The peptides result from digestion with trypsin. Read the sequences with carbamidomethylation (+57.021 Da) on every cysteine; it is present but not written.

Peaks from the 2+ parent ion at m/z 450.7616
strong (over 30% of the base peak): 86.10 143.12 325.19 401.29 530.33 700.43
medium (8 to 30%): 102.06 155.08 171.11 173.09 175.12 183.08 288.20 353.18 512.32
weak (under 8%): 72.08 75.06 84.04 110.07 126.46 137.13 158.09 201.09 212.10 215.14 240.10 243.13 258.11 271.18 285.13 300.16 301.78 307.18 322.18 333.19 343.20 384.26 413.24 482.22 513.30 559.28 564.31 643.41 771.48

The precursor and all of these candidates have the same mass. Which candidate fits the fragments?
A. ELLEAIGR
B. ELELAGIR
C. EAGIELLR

EAGIELLR, option C. Counting the matched b and y ions gives 3 for A, 4 for B and 8 for C.

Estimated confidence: very high
Annotation:
ion	m/z
E-H2O immonium	84.04
L/I immonium	86.10
a1	102.06
int. GI-CO	143.12
y1-NH3	158.09
int. GI	171.11
a2	173.09
y1	175.12
b2-H2O	183.08
b2	201.09
int. IE-CO	215.14
b3-H2O	240.10
int. IE	243.13
b3	258.11
y2-NH3	271.18
y2	288.20
int. GIE	300.16
b4-H2O	353.18
y3-NH3	384.26
y3	401.29
int. GIEL	413.24
b5-H2O	482.22
y4-H2O	512.32
y4-NH3	513.30
y4	530.33
y5	643.41
y6	700.43